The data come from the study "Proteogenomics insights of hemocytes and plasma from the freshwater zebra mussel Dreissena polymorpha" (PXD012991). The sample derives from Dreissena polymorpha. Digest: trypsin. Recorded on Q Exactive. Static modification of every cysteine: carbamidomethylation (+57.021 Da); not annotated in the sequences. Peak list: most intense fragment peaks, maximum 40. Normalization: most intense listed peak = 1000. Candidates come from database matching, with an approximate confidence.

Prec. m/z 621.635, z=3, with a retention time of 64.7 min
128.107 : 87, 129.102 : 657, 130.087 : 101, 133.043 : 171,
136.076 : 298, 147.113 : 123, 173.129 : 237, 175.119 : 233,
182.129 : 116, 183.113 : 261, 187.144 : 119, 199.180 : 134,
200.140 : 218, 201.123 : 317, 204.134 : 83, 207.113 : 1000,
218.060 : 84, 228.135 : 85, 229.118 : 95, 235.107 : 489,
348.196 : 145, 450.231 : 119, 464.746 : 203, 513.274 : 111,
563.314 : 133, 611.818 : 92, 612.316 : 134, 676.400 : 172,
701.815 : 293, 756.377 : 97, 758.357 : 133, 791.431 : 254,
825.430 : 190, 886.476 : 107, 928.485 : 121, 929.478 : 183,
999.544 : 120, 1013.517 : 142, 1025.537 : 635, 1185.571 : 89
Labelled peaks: 133.043: imm(C(cam)) | 173.129: int(LS-CO) | 175.119: y1+ | 183.113: int(LS-H2O) | 201.123: int(LS) | 207.113: a2+ | 218.060: int(GC) | 229.118: int(DI) | 235.107: b2+ | 348.196: b3+ | 450.231: y4+ | 464.746: y8++ | 513.274: y9++ | 563.314: y5+ | 676.400: y6+ | 701.815: y12++ | 758.357: y13++ | 791.431: y7+ | 928.485: y8+ | 1025.537: y9+ | 1185.571: y10+
ID: SFLLGCCPHDILSSTR
Estimated probability: 99%
Mods: only the fixed ones
Formula: C79H127N23O25S2
Matched intensity: 63%
Bond coverage: 11 of 15
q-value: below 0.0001
Protein: RNA-binding protein Luc7-like 2 (DPMN_025048, A0A9D4LNL3)
Precursor neutral mass: 1861.883 Da
Residues the ladder does not order: S1-F2, G5-C6, S13-T15